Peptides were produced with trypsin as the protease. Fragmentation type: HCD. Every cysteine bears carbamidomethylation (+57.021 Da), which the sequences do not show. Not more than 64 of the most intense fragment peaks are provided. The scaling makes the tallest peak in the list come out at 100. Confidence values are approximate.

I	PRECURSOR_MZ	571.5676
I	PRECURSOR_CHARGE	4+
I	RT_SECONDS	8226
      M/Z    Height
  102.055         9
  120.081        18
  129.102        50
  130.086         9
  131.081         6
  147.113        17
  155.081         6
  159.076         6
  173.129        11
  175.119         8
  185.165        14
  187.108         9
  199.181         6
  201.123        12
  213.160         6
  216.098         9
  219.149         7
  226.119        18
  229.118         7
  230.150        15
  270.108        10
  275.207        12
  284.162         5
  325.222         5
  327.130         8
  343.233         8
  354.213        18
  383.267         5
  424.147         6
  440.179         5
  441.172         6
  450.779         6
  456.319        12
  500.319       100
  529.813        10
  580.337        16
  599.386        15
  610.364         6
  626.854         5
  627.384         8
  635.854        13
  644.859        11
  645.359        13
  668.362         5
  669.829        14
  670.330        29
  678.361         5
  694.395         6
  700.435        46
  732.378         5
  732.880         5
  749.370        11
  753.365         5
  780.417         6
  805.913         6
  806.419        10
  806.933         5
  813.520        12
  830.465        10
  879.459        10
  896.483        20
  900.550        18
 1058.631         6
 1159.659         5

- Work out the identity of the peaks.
  y_1 +K 147.113, y_2 +K 275.207, y_4 +PQ 500.319, y_5 +V 599.386, y_6 +T 700.435, y_7 +I 813.520, y_8 +S 900.550, y_8(2+) 450.779, y_10(2+) +GT 529.813, y_11 +T 1159.659, y_11(2+) 580.337, y_12(2+) +E 644.859, y_13(2+) +V 694.395, y_15(2+) +GD 780.417, b_2 +TK 230.150, b_3 +L 343.233, b_4 +L 456.319, b_6 +NG 627.384, b_9 +PGD 896.483, y_1-H2O 129.102, y_1-NH3 130.086, y_12-H2O(2+) 635.854, b_3-H2O 325.222, b_9-NH3 879.459, int. TG-CO 131.081, int. GP 155.081, int. TG 159.076, int. SI-CO 173.129, int. SI 201.123, int. PQ 226.119, int. VE 229.118, int. PGD 270.108, int. GPGD 327.130, int. PQK 354.213, imm E 102.055, y_12(2+)+i 645.359

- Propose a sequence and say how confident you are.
  TKLLNGPGDVETGTSITVPQKK
Conf.: confident, 99%
Lower-ranked matches: none in contention

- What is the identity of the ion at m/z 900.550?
  Ion: y_8. m/z: 900.550. Corresponds to the last 8 residues (SITVPQKK), charge 1+.

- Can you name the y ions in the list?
  y1, y2, y4, y5, y6, y7, y8, y10, y11, y12, y13 and y15.